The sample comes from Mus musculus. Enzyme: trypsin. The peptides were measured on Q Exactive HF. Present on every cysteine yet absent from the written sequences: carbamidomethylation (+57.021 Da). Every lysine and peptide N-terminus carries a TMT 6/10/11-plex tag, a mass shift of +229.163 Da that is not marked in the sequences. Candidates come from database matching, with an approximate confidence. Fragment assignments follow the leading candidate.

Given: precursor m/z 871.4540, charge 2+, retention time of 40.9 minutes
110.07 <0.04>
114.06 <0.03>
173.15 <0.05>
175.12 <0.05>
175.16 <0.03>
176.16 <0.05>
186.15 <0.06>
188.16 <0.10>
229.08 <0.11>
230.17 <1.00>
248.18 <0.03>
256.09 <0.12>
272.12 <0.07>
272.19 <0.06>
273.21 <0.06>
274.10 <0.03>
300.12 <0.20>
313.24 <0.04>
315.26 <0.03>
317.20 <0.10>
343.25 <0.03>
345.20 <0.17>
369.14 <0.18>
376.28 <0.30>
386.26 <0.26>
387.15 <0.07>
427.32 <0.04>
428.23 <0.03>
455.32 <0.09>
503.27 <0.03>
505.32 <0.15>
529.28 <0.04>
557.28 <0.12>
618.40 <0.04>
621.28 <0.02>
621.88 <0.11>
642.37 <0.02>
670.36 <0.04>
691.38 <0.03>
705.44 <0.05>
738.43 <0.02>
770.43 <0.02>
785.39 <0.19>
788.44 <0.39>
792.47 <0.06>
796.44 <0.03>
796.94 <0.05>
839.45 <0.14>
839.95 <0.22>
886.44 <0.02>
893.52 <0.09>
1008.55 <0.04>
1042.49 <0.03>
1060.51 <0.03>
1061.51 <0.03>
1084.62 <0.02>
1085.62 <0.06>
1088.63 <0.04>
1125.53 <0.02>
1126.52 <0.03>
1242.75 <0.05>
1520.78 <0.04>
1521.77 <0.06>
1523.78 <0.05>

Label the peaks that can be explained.
376.28  y1 +K
505.32  y2 +E
618.40  y3 +I
705.44  y4 +S
792.47  y5 +S
893.52  y6 +T
1008.55  y7 +D
345.20  b1 +D
621.28  b3 +M[Oxidation]E
428.23  b2-CH4SO
557.28  b3-CH4SO
670.36  b4-CH4SO
785.39  b5-CH4SO
886.44  b6-CH4SO
1060.51  b8-CH4SO
317.20  a1
839.45  p-CH4SO^2
230.17  cleaved tag
839.95  p-CH4SO^2+i
1061.51  b8-CH4SO+i

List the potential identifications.
  DM[Oxidation]ELDTSSIEK (prob. 99%)

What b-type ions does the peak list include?
b1 and b3.

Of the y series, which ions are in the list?
y1, y2, y3, y4, y5, y6 and y7.